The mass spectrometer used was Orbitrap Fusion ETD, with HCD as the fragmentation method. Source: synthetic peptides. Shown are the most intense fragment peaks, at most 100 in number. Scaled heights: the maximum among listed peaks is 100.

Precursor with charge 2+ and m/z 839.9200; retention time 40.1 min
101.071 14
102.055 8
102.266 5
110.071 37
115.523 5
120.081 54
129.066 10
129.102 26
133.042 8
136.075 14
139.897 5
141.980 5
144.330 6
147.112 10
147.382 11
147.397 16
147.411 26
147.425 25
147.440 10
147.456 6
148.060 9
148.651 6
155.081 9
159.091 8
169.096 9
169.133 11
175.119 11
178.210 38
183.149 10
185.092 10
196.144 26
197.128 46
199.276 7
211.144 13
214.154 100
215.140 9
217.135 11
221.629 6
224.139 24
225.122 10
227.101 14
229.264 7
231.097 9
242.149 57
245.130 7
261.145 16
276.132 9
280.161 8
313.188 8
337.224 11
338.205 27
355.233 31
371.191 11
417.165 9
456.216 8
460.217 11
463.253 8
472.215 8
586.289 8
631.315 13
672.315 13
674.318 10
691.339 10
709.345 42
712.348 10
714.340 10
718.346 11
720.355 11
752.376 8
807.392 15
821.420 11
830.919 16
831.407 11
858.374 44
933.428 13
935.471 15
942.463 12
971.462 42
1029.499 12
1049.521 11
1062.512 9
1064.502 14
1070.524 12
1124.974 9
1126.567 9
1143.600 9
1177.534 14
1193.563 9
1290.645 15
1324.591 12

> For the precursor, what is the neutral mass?
Neutral mass = 2 × (m/z − 1.00728) = 1677.825 Da.

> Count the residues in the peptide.
Its length is 14 residues.

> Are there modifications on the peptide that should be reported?
The answer is no.

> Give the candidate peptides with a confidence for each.
QILMEEKSPSFQLE (99%)

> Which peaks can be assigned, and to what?
148.06 → y(1) +E
261.15 → y(2) +L
720.36 → y(6)
807.39 → y(7) +S
935.47 → y(8) +K
1064.50 → y(9) +E
1193.56 → y(10) +E
1324.59 → y(11) +M
242.15 → b(2) +QI
355.23 → b(3) +L
1143.60 → b(10)
1290.65 → b(11) +F
371.19 → y(3)-H2O
224.14 → b(2)-H2O
225.12 → b(2)-NH3
337.22 → b(3)-H2O
338.21 → b(3)-NH3
942.46 → b(8)-NH3
1126.57 → b(10)-NH3
101.07 → a(1)
214.15 → a(2)
830.92 → p-H2O 2+
831.41 → p-NH3 2+
313.19 → int KSP
460.22 → int PSFQ
102.06 → Imm-E
120.08 → Imm-F